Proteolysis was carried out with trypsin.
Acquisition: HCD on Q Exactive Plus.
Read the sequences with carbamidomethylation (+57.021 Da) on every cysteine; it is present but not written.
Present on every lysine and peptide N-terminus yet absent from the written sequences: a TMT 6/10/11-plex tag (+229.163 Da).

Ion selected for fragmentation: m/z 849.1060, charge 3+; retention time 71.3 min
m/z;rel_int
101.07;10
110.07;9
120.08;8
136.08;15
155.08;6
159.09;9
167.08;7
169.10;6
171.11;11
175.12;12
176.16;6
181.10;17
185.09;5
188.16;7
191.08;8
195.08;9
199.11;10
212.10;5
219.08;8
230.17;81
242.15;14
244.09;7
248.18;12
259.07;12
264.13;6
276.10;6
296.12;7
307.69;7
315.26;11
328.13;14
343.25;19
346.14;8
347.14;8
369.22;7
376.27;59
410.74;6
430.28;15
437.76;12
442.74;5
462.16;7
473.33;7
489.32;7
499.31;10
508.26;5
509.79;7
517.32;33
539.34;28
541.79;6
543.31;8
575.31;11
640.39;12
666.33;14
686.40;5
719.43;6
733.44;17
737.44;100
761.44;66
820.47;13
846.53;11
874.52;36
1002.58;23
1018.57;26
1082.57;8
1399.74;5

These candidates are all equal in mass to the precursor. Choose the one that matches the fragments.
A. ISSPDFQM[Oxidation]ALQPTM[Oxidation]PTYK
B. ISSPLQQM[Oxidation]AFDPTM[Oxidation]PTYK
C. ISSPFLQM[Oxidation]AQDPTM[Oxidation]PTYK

Final answer: C, ISSPFLQM[Oxidation]AQDPTM[Oxidation]PTYK. Count of matched b and y ions: 11 for A, 11 for B and 14 for C.

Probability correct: 99%
Matched peaks: 101.07 is Q immonium | 120.08 is F immonium | 136.08 is Y immonium | 167.08 is SP-H2O internal | 171.11 is PT-CO internal | 181.10 is PT-H2O internal | 185.09 is SP internal | 191.08 is M[Oxidation]A-CO internal | 199.11 is PT internal | 219.08 is M[Oxidation]A internal | 230.17 is whole tag | 242.15 is LQ internal | 244.09 is QD internal | 276.10 is QM[Oxidation] internal | 315.26 is a1 | 328.13 is PTM[Oxidation]-H2O internal | 343.25 is b1 | 346.14 is PTM[Oxidation] internal | 347.14 is QM[Oxidation]A internal | 369.22 is y4 2+ | 376.27 is y1 | 410.74 is y5-CH4SO 2+ | 430.28 is b2 | 442.74 is y5 2+ | 462.16 is M[Oxidation]AQD internal | 489.32 is a3 | 499.31 is b3-H2O | 509.79 is y7-CH4SO 2+ | 517.32 is b3 | 539.34 is y2 | 541.79 is y7 2+ | 640.39 is y3 | 719.43 is y4-H2O | 733.44 is a5 | 737.44 is y4 | 761.44 is b5 | 820.47 is y5-CH4SO | 846.53 is a6 | 874.52 is b6 | 1002.58 is b7 | 1018.57 is y7-CH4SO | 1082.57 is y7 | 1399.74 is b11-CH4SO